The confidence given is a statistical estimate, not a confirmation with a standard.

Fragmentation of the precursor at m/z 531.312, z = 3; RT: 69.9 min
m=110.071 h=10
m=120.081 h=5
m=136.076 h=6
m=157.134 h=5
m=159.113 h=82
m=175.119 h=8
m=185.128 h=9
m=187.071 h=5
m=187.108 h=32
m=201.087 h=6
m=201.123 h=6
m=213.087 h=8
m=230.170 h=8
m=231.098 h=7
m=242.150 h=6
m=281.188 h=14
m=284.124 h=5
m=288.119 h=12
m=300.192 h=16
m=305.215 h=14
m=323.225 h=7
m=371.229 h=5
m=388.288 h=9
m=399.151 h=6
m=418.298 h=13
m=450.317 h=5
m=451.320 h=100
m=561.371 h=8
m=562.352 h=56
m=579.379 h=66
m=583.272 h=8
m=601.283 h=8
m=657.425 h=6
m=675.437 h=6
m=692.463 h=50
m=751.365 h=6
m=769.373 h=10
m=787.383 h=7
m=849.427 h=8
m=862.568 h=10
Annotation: {"451.320": "y1", "579.379": "y2", "692.463": "y3", "862.568": "y5", "187.108": "b2", "300.192": "b3", "371.229": "b4", "787.383": "b8", "561.371": "y2-H2O", "562.352": "y2-NH3", "675.437": "y3-NH3", "769.373": "b8-H2O", "159.113": "a2", "157.134": "internal LA-CO", "185.128": "internal LA", "187.071": "internal EG", "201.087": "internal AE", "213.087": "internal ET-H2O", "231.098": "internal ET", "242.150": "internal LQ", "288.119": "internal TEG", "305.215": "whole tag"}
Top hit: SVLAETEGILQK(+304.21)
Estimated confidence: 99%
Next best: nothing close
Theoretical neutral mass: 1590.9153 Da; Bond coverage: 8 of 11; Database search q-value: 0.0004; Measured neutral mass: 1590.914 Da; Residues whose order the peaks leave open: S1-V2, E5-E7

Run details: The sample is from Rattus norvegicus. Sample details: material: hippocampus; time: young adult (8 weeks old at start); tmt mix: ethanol gavage and water gavage rats; fraction: 18. Peptides were generated by digestion with trypsin. The measurements were made on Q Exactive HF.